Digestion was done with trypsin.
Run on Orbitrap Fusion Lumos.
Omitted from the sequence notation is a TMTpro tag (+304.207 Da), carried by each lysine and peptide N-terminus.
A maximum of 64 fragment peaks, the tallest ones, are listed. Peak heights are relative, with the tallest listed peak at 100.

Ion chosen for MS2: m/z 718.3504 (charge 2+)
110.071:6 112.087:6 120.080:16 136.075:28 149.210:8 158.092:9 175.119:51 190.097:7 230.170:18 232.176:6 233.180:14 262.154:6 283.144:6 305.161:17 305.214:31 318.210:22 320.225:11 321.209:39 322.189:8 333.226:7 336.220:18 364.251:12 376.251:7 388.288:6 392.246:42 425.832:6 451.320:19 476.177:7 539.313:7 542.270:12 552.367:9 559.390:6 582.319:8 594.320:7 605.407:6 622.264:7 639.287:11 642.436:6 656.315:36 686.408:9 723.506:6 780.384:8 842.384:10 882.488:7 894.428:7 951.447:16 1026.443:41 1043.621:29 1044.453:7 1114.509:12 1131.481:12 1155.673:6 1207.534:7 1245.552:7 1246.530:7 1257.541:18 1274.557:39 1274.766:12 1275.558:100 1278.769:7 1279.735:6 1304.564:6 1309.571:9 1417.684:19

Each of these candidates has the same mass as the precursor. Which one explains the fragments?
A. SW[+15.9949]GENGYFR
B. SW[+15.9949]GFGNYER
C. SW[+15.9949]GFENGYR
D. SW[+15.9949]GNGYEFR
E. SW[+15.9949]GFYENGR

Option A.

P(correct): 90%
Interpreted peaks: 175.119: y1 +R, 322.189: y2 +F, 542.270: y4 +GY, 656.315: y5 +N, 842.384: y7 +GE, 1044.453: y8 +W[+15.9949], 392.246: b1 +S, 594.320: b2 +W[+15.9949], 780.384: b4 +GE, 894.428: b5 +N, 951.447: b6 +G, 1114.509: b7 +Y, 158.092: y1-NH3, 305.161: y2-NH3, 639.287: y5-NH3, 1026.443: y8-H2O, 364.251: a1, 112.087: R-NH3 immonium, 120.080: F immonium, 136.075: Y immonium, 305.214: whole tag